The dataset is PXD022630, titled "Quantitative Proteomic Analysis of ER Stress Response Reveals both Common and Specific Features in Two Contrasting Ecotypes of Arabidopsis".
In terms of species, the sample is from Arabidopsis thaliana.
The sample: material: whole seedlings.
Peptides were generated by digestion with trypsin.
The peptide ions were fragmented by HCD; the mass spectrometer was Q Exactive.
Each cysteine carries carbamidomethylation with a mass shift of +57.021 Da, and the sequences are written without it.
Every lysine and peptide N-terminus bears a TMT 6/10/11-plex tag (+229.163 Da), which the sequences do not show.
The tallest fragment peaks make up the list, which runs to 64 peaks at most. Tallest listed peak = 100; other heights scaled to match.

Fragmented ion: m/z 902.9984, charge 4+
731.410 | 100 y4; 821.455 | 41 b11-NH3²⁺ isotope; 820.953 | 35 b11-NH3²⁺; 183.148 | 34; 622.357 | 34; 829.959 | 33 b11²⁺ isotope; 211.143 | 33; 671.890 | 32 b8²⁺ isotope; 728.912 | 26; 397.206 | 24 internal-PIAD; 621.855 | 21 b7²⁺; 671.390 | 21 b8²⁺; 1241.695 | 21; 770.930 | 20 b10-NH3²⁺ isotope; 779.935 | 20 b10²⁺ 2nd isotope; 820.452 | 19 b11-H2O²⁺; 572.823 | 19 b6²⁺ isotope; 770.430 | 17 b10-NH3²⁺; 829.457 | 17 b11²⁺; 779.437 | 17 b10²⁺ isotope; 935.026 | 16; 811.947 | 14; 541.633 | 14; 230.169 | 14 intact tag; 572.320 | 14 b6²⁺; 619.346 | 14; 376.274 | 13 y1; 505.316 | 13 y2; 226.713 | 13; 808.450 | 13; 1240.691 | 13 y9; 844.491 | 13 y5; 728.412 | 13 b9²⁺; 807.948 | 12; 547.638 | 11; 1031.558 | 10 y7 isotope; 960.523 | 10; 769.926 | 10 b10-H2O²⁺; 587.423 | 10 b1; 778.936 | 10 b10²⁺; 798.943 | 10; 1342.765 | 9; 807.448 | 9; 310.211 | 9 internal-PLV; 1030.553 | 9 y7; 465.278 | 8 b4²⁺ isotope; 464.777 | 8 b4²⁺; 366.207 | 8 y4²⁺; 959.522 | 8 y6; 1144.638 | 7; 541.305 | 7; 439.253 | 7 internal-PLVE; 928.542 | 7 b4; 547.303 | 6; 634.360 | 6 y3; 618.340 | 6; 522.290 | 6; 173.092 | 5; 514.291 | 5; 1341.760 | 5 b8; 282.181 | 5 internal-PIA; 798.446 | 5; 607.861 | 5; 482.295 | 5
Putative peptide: KPEDSQVVNTTPLVETATPIADIPEEK, almost certain, 98%
PTMs: only the fixed ones | Calculated monoisotopic mass: 3607.9805 Da | Error: -4.4 ppm | Backbone bonds with an ion: 16 of 26